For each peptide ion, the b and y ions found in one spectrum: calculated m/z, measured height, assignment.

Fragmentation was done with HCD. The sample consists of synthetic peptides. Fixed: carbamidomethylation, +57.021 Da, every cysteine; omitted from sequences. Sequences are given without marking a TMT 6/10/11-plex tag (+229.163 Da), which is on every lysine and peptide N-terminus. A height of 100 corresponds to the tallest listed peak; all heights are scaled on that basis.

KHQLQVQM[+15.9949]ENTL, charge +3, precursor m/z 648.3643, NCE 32
132.102 4 y1+
233.150 21 y2+
294.218 1 b1++
347.193 2 y3+
362.747 4 b2++
426.776 11 b3++
483.318 14 b4++
547.348 58 b5++
587.428 3 b1+
596.882 71 b6++
660.911 100 b7++
724.487 1 b2+
734.429 35 b8++
798.950 34 b9++
855.972 24 b10++
906.496 2 b11++
965.630 2 b4+
1093.688 1 b5+
1192.757 2 b6+

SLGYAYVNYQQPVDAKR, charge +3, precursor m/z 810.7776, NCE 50
175.119 39 y1+
302.211 6 y3++
317.202 54 b1+
430.286 28 b2+
457.785 1 y6++
487.308 90 b3+
532.377 2 y2+
603.414 22 y3+
650.371 100 b4+
718.441 3 y4+
721.408 88 b5+
884.472 27 b6+
914.562 7 y6+
983.540 5 b7+
1097.583 4 b8+

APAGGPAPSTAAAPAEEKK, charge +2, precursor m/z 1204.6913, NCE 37
301.207 100 b1+
376.276 26 y1+
398.260 12 b2+
469.297 25 b3+
526.319 26 b4+
583.340 42 b5+
680.393 8 b6+
733.534 39 y2+
751.430 56 b7+
829.480 32 y12++
862.576 28 y3+
913.525 10 y14++
935.515 7 b9+
970.546 9 y16++
991.619 11 y4+
1054.591 42 y18++
1107.600 7 b11+
1159.709 90 y6+
1230.746 29 y7+
1249.674 19 b13+
1301.783 18 y8+
1372.820 13 y9+
1657.953 9 y12+

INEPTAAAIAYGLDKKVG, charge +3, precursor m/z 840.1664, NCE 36
343.254 37 b1+
445.315 100 y4++
457.297 22 b2+
502.829 6 y5++
532.366 9 y3+
559.371 13 y6++
586.340 58 b3+
587.882 12 y7++
669.413 24 y8++
704.932 19 y9++
761.474 10 y10++
784.440 11 b5+
796.992 7 y11++
832.511 12 y12++
855.477 20 b6+
889.624 23 y4+
926.514 29 b7+
967.080 45 y15++
997.552 50 b8+
1004.650 18 y5+
1088.623 15 y17++
1110.636 16 b9+
1117.734 6 y6+
1172.696 9 b16++
1174.756 31 y7+
1181.673 82 b10+
1337.819 24 y8+
1344.736 5 b11+
1408.856 27 y9+
1521.940 8 y10+
1592.978 5 y11+
1629.869 10 b14+

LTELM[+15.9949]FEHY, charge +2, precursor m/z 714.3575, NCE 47
319.140 20 y2+
343.254 24 b1+
444.302 21 b2+
448.183 1 y3+
573.345 100 b3+
686.429 57 b4+
833.464 4 b5+

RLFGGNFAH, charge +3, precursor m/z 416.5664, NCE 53
156.077 100 y1+
193.639 13 b1++
227.114 5 y2+
250.181 1 b2++
323.716 1 b3++
352.226 3 b4++
380.737 3 b5++
386.271 11 b1+
437.758 2 b6++
499.355 2 b2+
646.424 1 b3+
703.445 4 b4+
760.467 2 b5+
874.510 2 b6+

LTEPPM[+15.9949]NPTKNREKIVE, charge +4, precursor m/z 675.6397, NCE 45
148.060 2 y1+
247.129 2 y2+
343.254 39 b1+
444.302 36 b2+
491.977 7 y8+++
558.010 6 y10+++
558.832 1 y7++
573.345 100 b3+
596.024 2 y11+++
670.397 12 b4+
717.471 3 y4+
737.461 2 y8++
787.985 1 y9++
836.512 8 y10++
846.513 3 y5+
893.533 3 y11++